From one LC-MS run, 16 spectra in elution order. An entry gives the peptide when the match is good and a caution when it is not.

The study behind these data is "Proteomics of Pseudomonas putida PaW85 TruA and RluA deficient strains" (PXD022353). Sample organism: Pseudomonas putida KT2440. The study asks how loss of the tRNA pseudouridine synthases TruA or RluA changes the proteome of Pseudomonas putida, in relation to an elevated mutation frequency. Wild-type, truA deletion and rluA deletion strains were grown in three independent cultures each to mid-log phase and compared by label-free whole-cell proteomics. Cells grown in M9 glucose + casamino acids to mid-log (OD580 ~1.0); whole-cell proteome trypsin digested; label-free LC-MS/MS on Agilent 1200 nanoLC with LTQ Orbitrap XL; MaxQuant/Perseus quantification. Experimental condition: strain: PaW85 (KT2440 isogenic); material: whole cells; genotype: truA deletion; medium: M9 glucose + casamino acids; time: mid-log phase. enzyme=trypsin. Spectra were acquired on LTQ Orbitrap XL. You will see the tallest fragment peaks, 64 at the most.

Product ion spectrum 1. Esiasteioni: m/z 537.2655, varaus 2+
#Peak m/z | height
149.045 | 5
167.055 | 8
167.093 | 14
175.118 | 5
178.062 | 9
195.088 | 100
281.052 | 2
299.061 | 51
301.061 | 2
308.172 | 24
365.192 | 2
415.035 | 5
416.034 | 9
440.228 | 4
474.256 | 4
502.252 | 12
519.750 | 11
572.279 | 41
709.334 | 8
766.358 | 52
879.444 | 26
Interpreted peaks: 175.118: y1 +R, 572.279: y5, 709.334: y6 +H, 766.358: y7 +G, 879.444: y8 +I, 440.228: y8^2+, 195.088: b2 +GH, 308.172: b3 +I, 365.192: b4 +G, 502.252: b5 +H, 167.093: a2, 474.256: a5
Interpretation: GHIGHPGNER
Confidence: 0.99
Precursor error: +0.2 ppm
Bond coverage: 5 of 9
From protein: Ribonuclease HI (rnhA, Q88FF5)
Residues: 123-132

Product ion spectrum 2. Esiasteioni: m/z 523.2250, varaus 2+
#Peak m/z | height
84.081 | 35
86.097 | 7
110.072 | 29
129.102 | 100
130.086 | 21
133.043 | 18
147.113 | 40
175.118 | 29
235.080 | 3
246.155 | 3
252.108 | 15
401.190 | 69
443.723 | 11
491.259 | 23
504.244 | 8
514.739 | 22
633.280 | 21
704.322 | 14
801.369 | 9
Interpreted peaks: 175.118: y1 +R, 246.155: y2 +A, 504.244: y4 +EE, 633.280: y5 +E, 704.322: y6 +A, 801.369: y7 +P, 401.190: y7^2+
Interpretation: EDPAEEEAR
Confidence: 0.99
Precursor error: -0.5 ppm
Bond coverage: 6 of 8
From protein: Protein translocase subunit SecA (secA, Q88N69)
Residues: 834-842

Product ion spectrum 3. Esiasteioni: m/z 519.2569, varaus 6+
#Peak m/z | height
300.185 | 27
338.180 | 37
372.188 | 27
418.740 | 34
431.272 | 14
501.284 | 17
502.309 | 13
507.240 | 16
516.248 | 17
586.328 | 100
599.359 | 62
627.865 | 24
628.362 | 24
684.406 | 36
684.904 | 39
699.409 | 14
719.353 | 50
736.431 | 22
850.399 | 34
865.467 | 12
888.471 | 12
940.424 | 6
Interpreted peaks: 431.272: y4, 502.309: y5 +A, 599.359: y6 +P, 300.185: y6^2+, 888.471: y9 +SMA, 516.248: b10^2+, 507.240: b10-H2O^2+, 338.180: int LSH
Interpretation: ALSHPHSVDSLPTSANQEDHVSMAPAAGKR
Confidence: 0.60

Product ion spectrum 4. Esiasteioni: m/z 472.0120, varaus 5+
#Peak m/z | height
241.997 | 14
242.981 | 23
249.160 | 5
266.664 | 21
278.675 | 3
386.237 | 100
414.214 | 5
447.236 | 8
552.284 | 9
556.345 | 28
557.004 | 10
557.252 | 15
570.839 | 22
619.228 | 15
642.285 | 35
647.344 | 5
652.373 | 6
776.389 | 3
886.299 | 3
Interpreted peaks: 266.664: y4^2+, 647.344: y5 +D, 776.389: y6 +E, 552.284: y9^2+ +DIV, 414.214: y10^3+ +H, 447.236: y11^3+ +V
Interpretation: MGGTHEEC(+57.02)DVHDIVEDTQRK
Confidence: 0.90
Precursor error: +0.7 ppm
Bond coverage: 6 of 19
From protein: Glyoxalase (elbB, Q88CG1)
Residues: 169-188

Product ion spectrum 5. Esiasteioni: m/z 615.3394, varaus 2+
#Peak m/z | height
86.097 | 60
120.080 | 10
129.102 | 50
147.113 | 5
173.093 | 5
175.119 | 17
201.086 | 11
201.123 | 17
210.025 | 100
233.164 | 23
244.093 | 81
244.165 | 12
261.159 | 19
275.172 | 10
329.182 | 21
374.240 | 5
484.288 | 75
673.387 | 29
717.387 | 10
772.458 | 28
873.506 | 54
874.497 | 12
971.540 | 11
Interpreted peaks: 147.113: y1 +K, 275.172: y2 +Q, 374.240: y3 +V, 673.387: y6 +EVA, 772.458: y7 +V, 873.506: y8 +T, 244.093: b3 +AGD, 129.102: y1-H2O, 201.123: int TV, 86.097: imm. L/I
Interpretation: AGDITVEVAVQK
Confidence: 0.99
Precursor error: -1.7 ppm
Bond coverage: 7 of 11
From protein: Copper chaperone PCu(A)C (PP_4836, Q88DI9)
Residues: 136-147

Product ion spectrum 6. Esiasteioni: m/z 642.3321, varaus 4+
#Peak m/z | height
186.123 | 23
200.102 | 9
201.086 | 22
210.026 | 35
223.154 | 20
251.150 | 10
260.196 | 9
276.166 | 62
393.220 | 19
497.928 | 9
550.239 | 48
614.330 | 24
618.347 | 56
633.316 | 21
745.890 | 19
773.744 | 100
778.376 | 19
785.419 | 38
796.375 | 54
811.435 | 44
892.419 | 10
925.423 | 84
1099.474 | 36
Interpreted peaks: 260.196: y2 +LK, 618.347: y6, 778.376: y7 +C(+57.02), 892.419: y8 +N, 186.123: b2 +GK, 811.435: b7, 745.890: b13^2+
Interpretation: GKLFVEHEGKHIDIANC(+57.02)SAAELK
Confidence: 0.90
Precursor error: -0.6 ppm
Bond coverage: 7 of 22
From protein: Choline / betaine / carnitine ABC transporter-ATP binding subunit (cbcV, Q88R40)
Residues: 82-104

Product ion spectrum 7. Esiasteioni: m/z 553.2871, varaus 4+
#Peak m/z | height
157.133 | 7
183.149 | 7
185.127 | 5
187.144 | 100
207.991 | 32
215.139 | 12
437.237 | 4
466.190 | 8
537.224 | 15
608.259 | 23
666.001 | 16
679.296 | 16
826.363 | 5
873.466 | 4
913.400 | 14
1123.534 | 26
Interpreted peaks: 466.190: y3 +C(+57.02)MR, 537.224: y4 +A, 608.259: y5 +A, 679.296: y6 +A, 826.363: y7 +F, 913.400: y8 +S, 1123.534: y10 +PL, 666.001: y18^3+, 215.139: b2 +TI, 187.144: a2, 157.133: int IA-CO, 185.127: int IA
Interpretation: TIALAHSQHKPLSFAAAC(+57.02)MR
Confidence: 0.90
Precursor error: -2.5 ppm
Bond coverage: 8 of 19
From protein: Transcriptional regulator, LysR family (PP_2041, Q88L94)
Residues: 264-283

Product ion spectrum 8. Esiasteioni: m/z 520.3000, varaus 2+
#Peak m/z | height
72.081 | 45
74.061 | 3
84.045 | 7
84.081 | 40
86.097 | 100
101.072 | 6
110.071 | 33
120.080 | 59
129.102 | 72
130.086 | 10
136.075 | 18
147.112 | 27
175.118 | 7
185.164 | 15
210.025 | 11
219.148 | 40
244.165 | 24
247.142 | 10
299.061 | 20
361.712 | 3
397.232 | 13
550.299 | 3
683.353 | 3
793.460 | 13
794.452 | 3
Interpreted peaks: 147.112: y1 +K, 244.165: y2 +P, 361.712: y6^2+, 793.460: y7 +A, 397.232: y7^2+, 247.142: b2 +FV, 683.353: b6, 129.102: y1-H2O, 130.086: y1-NH3, 219.148: a2, 72.081: imm. V, 84.081: imm. K-NH3, 86.097: imm. L/I, 110.071: imm. H, 120.080: imm. F
Interpretation: FVAHLDLPK
Confidence: 0.99
Precursor error: -0.7 ppm
Bond coverage: 5 of 8
From protein: DNA helicase RecQ (recQ, Q88EE9)
Residues: 299-307

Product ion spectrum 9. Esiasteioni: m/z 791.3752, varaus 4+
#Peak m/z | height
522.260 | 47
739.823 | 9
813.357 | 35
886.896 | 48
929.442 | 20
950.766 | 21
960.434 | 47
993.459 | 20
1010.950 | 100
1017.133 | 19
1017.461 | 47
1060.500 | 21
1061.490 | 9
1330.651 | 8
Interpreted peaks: 739.823: y13^2+, 813.357: y14^2+ +F, 886.896: y15^2+ +F, 960.434: y16^2+ +F, 1010.950: y17^2+ +T, 1060.500: y18^2+ +V, 993.459: y25^3+, 1017.133: y26^3+ +A, 522.260: b9^2+, 1017.461: y26^3+ M+1
Interpretation: IAETEKYAHVTFFFSGGREEPFEGEER
Confidence: 0.90
Precursor error: -0.4 ppm
Bond coverage: 8 of 26
From protein: 2,3-bisphosphoglycerate-independent phosphoglycerate mutase (gpmI, Q88CX4)
Residues: 328-354

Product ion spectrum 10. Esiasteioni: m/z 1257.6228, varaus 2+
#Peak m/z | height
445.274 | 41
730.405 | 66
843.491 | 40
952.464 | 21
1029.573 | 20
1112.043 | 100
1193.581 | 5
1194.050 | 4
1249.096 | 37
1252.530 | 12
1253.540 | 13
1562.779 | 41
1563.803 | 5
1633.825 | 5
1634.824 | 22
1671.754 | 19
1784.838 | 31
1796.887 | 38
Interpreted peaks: 445.274: y4, 730.405: y7 +GEV, 843.491: y8 +L, 1029.573: y9 +W, 1562.779: y14, 1633.825: y15 +A, 1796.887: y16 +Y, 1112.043: y20^2+, 1193.581: y21^2+ +Y, 952.464: b8, 1671.754: b14, 1784.838: b15 +L, 1249.096: precursor-NH3^2+
Interpretation: KYPNSQYAGNAQYWLGEVNLAK
Confidence: 0.90
Precursor error: -1.1 ppm
Bond coverage: 9 of 21
From protein: Cell division coordinator CpoB (cpoB, P0A130)
Residues: 177-198

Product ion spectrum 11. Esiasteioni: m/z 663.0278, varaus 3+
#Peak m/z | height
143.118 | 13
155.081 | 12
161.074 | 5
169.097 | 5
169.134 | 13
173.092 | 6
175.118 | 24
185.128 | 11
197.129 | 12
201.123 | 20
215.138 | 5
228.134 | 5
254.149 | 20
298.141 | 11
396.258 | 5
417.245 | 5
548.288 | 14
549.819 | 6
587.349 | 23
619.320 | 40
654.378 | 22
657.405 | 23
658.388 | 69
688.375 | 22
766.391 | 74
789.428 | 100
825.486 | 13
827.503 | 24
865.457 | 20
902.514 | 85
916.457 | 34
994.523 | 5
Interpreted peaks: 175.118: y1 +R, 417.245: y3 +IE, 548.288: y4 +M, 619.320: y5 +A, 766.391: y6 +F, 865.457: y7 +V, 228.134: b2 +LN, 825.486: b8, 298.141: int EAP
Interpretation: LNKVLGEAPAEVFAMIER
Confidence: 0.90
Precursor error: +0.4 ppm
Bond coverage: 8 of 17
From protein: L-pipecolate oxidase (amaA, Q88CC4)
Residues: 101-118

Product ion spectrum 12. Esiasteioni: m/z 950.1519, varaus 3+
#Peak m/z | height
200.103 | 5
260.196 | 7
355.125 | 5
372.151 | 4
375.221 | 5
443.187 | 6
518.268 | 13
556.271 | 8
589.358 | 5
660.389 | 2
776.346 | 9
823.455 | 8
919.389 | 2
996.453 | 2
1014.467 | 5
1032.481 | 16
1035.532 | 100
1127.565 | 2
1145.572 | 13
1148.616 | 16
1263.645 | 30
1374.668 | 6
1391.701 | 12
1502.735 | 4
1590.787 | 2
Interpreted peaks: 260.196: y2 +LK, 375.221: y3 +D, 589.358: y5 +TL, 660.389: y6 +A, 823.455: y7 +Y, 1035.532: y9 +PD, 518.268: y9^2+, 1148.616: y10 +L, 1263.645: y11 +D, 1391.701: y12 +Q, 1590.787: y14 +AQ, 919.389: b10, 1032.481: b11 +L, 1145.572: b12 +I, 1374.668: y12-NH3, 1502.735: y13-NH3, 1014.467: b11-H2O, 1127.565: b12-H2O, 200.103: int AQ, 372.151: int QQD, 443.187: int AQQD
Interpretation: VSTASSAEEGLILAQQDLPDYATLDLK
Confidence: 0.99
Precursor error: -1.8 ppm
Bond coverage: 13 of 26
From protein: Photosynthetic apparatus regulatory protein RegA (regA, Q88PG2)
Residues: 39-65

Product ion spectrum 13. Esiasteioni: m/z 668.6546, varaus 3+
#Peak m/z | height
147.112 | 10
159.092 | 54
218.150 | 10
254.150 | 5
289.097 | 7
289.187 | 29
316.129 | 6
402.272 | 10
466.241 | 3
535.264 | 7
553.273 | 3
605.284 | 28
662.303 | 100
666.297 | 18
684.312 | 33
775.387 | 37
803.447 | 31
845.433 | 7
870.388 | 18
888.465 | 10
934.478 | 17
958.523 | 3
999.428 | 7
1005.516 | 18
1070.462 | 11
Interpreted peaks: 147.112: y1 +K, 218.150: y2 +A, 289.187: y3 +A, 402.272: y4 +I, 803.447: y7 +C(+57.02)QL, 934.478: y8 +M, 1005.516: y9 +A, 466.241: b4, 553.273: b5 +S, 684.312: b6 +M, 870.388: b7 +W, 999.428: b8 +E, 1070.462: b9 +A, 535.264: b5-H2O, 666.297: b6-H2O, 289.097: int C(+57.02)Q, 316.129: int WE, 159.092: imm. W
Interpretation: HSQLSMWEAMC(+57.02)QLIAAK
Confidence: 0.50
Other candidates: HSQLSMWEAMC(+57.02)QLLAAK (prob. 0.50)

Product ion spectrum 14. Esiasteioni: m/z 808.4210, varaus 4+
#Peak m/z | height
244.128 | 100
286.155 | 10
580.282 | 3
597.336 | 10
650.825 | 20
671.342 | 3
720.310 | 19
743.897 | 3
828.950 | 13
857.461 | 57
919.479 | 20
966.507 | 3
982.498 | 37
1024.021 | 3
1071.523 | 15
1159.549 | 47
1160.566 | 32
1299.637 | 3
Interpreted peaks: 743.897: y14^2+, 828.950: y16^2+ +GI, 857.461: y17^2+ +G, 966.507: y19^2+ +FA, 1024.021: y20^2+ +D, 982.498: y28^3+, 286.155: b2 +VW, 1071.523: b9, 1299.637: b11 +ID
Interpretation: VWDQSGRELIDFAGGIAVNALGHC(+57.02)HPALVK
Confidence: 0.60

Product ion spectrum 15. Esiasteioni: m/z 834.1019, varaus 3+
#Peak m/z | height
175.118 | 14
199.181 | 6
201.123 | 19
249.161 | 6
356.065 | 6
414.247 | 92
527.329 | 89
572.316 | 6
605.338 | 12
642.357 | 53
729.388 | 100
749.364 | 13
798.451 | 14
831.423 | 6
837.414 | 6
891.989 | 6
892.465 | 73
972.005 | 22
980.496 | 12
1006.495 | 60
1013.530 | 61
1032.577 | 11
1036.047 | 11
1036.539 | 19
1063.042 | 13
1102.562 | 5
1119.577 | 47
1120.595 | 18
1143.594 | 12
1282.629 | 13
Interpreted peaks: 175.118: y1 +R, 414.247: y4 +PAA, 527.329: y5 +L, 642.357: y6 +D, 729.388: y7 +S, 892.465: y8 +Y, 1006.495: y9 +N, 1119.577: y10 +L, 1282.629: y11 +Y, 605.338: b6, 1032.577: b10, 1102.562: y10-NH3, 201.123: int IS
Interpretation: LGTGLYISNLWYLNYSDLPAAR
Confidence: 0.99
Precursor error: +1.6 ppm
Bond coverage: 11 of 21
From protein: Metalloprotease TldD/E C-terminal domain-containing protein (PP_4950, Q88D77)
Residues: 342-363

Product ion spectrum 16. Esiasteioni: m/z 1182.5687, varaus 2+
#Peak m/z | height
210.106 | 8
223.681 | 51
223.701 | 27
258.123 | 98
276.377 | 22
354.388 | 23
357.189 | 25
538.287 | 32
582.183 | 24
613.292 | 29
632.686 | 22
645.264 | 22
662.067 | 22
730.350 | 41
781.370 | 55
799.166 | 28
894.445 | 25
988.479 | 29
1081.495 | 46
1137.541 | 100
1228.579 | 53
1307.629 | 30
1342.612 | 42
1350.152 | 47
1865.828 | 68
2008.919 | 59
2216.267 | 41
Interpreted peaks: 538.287: y4, 781.370: y6 +NE, 894.445: y7 +I, 1137.541: y9 +NE, 258.123: b2 +WA, 357.189: b3 +V
Interpretation: WAVAAGEDNSLLNEINEYLDK
Confidence: 0.90
Precursor error: -2.2 ppm
Bond coverage: 6 of 20
From protein: Membrane-bound lytic murein transglycosylase F (mltF, Q88P17)
Residues: 229-249